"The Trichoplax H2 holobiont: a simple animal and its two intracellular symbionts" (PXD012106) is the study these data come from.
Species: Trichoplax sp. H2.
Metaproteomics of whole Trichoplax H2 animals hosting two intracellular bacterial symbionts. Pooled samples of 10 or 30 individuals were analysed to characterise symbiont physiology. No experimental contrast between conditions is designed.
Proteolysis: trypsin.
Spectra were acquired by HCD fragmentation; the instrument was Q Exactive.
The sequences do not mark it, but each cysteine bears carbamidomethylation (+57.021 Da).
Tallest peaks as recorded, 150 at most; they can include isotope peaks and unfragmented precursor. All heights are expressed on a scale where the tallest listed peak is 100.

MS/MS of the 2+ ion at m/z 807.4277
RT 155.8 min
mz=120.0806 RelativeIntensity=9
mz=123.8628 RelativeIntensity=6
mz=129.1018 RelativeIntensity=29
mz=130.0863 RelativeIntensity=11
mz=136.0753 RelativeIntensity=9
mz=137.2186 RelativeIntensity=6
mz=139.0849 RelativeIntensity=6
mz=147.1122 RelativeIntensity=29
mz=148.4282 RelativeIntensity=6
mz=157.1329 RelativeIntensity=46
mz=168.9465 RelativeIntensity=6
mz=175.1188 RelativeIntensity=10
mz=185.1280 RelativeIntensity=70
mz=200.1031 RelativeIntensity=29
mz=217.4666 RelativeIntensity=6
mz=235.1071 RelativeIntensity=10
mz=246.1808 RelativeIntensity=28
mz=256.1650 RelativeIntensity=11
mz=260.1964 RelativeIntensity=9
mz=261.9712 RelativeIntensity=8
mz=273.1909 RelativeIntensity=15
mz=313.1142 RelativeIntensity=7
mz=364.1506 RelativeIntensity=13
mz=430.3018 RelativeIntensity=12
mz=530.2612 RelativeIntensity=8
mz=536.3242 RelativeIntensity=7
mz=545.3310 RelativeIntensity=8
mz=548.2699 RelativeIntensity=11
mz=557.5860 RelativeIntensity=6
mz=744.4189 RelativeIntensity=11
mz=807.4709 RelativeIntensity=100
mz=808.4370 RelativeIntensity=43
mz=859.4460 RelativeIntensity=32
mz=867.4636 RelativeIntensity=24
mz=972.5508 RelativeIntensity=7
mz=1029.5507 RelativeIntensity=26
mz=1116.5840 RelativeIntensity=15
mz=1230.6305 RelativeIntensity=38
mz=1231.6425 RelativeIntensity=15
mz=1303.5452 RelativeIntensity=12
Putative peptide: ALAQNSGLDAQDAIVK
Reliability: very strong, 99%
Mods: none; Monoisotopic mass: 1612.8420 Da; Explained intensity: 54%; Bonds covered: 11 of 15; Protein: T-complex protein 1 subunit zeta (TRIADDRAFT_38421, B3SAN6); Neutral mass: 1612.841 Da
Marked peaks: [(147.1122, "y1"), (246.1808, "y2"), (430.3018, "y4"), (545.3310, "y5"), (744.4189, "y7"), (859.4460, "y8"), (1029.5507, "y10"), (1116.5840, "y11"), (1230.6305, "y12"), (185.1280, "b2"), (256.1650, "b3"), (129.1018, "y1-H2O"), (130.0863, "y1-NH3"), (157.1329, "a2"), (200.1031, "AQ internal"), (1231.6425, "y12 iso1")]